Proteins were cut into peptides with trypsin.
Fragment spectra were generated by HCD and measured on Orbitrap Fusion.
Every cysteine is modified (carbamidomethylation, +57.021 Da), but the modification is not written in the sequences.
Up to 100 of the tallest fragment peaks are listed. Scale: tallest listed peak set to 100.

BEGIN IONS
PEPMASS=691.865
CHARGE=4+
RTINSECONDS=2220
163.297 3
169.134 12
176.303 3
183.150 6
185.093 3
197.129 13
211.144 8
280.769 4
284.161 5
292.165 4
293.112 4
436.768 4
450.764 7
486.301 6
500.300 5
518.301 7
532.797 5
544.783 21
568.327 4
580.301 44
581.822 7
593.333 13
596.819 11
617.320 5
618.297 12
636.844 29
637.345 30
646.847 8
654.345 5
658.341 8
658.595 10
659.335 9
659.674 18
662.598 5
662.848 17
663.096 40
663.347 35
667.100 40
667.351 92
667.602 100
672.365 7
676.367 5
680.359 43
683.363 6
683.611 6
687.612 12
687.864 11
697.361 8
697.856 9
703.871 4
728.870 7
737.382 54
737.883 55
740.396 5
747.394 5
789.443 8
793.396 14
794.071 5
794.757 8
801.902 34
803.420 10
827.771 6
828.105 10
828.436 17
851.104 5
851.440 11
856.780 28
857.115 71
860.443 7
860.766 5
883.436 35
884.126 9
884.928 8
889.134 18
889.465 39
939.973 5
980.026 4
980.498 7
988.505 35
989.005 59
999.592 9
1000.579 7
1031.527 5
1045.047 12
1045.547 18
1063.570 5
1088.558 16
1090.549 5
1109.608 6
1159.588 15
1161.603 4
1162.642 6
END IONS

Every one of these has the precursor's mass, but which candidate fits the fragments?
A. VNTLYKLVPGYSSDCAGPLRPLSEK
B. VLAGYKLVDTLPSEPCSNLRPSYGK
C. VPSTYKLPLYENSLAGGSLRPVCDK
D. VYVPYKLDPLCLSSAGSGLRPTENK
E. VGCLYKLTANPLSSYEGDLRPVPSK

Chosen: C (VPSTYKLPLYENSLAGGSLRPVCDK).

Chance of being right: 0.99
Assignments: {"a2": 169.13, "int(LP-CO)": 183.15, "int(PS)": 185.09, "b2": 197.13, "int(LP)": 211.14, "b3": 284.16, "int(YK)": 292.17, "int(YE)": 293.11, "b9^2": 500.30, "y10^2": 544.78, "y11^2": 580.30, "b10^2": 581.82, "y5": 618.30, "y12^2": 636.84, "b11-H2O^2": 637.35, "y18^3": 659.34, "y18^3 iso1": 659.67, "y24^4": 667.10, "y24^4 iso1": 667.35, "y24^4 iso2": 667.60, "b6": 676.37, "y13^2": 680.36, "p-NH3^4": 687.61, "p-NH3^4 iso1": 687.86, "y14-NH3^2": 728.87, "y14^2": 737.38, "b13-H2O^2": 737.88, "b7": 789.44, "y15-NH3^2": 793.40, "y15^2": 801.90, "y22^3": 827.77, "y22^3 iso1": 828.11, "y22^3 iso2": 828.44, "y23^3": 856.78, "y23^3 iso1": 857.12, "y16^2": 883.44, "y24^3": 889.13, "y24^3 iso1": 889.47, "y17^2": 939.97, "y18^2": 988.51, "y18^2 iso1": 989.01, "b9": 999.59, "y9": 1031.53, "y19^2": 1045.05, "y19^2 iso1": 1045.55, "y10": 1088.56, "y11": 1159.59, "b10": 1162.64}